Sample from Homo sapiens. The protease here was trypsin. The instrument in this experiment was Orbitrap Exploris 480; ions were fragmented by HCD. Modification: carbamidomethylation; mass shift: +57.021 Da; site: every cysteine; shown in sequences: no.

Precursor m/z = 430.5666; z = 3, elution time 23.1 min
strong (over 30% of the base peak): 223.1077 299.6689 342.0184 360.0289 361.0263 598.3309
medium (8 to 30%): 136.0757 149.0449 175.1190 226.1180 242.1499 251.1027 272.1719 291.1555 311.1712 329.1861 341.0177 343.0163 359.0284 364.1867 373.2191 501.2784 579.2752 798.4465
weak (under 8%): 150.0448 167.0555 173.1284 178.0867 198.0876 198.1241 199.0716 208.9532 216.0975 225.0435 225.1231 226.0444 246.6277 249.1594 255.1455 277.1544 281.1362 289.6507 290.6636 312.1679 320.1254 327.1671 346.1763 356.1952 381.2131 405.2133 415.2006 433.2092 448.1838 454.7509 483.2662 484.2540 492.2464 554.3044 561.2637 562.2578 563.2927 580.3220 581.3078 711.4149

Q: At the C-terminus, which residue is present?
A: Arginine, written R.

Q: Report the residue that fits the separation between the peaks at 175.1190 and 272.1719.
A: The difference is 97.0529, which corresponds to proline (P), residue mass 97.0528.

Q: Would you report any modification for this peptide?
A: None.

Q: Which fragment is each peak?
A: y1+ +R 175.12, y2+ +P 272.17, y3+ +T 373.22, y4+ +Q 501.28, y5+ +P 598.33, y5++ 299.67, y6+ +L 711.41, y7+ +S 798.45, b2+ +SY 251.10, b3+ +I 364.19, b4+ +Q 492.25, b5+ +S 579.28, y2-NH3+ 255.15, y3-NH3+ 356.20, y4-H2O+ 483.27, y4-NH3+ 484.25, y5-H2O+ 580.32, y5-NH3+ 581.31, y5-H2O++ 290.66, y5-NH3++ 291.16, y8-H2O++ 454.75, b3-H2O+ 346.18, b5-H2O+ 561.26, a2+ 223.11, internal-QS-H2O 198.09, internal-PQ-CO 198.12, internal-QS 216.10, internal-PQ 226.12, internal-IQ 242.15, internal-YI-CO 249.16, internal-YI 277.15, internal-PQT 327.17, internal-YIQ 405.21, immonium Y 136.08

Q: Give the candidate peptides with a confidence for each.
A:
  SYIQSLPQTPR - firm

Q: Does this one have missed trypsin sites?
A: No, none.

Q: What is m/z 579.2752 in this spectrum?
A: The peak at m/z 579.2752 belongs to b5+, i.e. the first 5 residues (SYIQS), charge 1+.

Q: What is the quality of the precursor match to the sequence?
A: Theory gives m/z 430.5665; the error is then +0.3 ppm.

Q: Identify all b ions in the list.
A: b2, b3, b4 and b5.